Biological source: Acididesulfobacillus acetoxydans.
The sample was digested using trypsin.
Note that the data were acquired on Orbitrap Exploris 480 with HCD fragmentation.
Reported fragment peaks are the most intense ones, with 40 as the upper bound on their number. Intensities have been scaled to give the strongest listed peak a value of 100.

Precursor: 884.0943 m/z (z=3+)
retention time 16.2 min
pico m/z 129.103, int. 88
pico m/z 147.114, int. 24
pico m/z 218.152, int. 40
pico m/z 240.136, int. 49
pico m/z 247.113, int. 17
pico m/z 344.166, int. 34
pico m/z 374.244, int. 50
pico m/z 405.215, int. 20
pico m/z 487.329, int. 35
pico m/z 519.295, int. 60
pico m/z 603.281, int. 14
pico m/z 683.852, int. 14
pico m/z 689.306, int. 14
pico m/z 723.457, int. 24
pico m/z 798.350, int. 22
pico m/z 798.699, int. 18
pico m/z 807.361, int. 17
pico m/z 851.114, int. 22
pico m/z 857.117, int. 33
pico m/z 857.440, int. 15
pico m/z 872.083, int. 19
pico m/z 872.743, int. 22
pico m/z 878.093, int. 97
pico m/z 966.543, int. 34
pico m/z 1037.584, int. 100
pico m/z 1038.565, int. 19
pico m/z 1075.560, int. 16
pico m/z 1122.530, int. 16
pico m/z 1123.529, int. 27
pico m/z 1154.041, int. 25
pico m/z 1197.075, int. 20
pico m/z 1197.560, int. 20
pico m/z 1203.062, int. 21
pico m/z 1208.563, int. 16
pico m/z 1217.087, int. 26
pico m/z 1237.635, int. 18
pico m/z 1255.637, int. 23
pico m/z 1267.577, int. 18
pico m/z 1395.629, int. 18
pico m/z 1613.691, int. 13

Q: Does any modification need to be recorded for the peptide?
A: Yes. To report: dioxidation on W13.

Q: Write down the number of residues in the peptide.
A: A total of 23 residues.

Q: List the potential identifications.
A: EKFSEKNESGMQW(+31.99)ADQHVIGVAK
Probability correct: 0.90

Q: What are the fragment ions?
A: y1-H2O at 129.10, y1 at 147.11, y2 at 218.15, b2-H2O at 240.14, y4 at 374.24, b3 at 405.22, y5 at 487.33, y10++ at 519.30, b5-H2O at 603.28, y12-NH3++ at 683.85, b12-H2O++ at 689.31, y7 at 723.46, b13-H2O++ at 798.35, b13++ at 807.36, p-H2O+++ at 878.09, y9 at 966.54, y10 at 1037.58, y20++ at 1123.53, y21++ at 1197.08, b21-NH3++ at 1208.56, b21++ at 1217.09, y11-H2O at 1237.64, y11 at 1255.64, b11 at 1267.58, b12 at 1395.63, b13 at 1613.69

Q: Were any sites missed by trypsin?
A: 2 skipped, after K2 and K6.

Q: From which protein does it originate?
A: Ferritin- like diiron domain protein (DEACI_0288, A0A8S0WDX7), residues 30 to 52.

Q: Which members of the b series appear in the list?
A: b3, b11, b12, b13 and b21.

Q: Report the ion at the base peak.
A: The ion y10 gives the peak at m/z 1037.584; it corresponds to the last 10 residues (ADQHVIGVAK), charge 1+.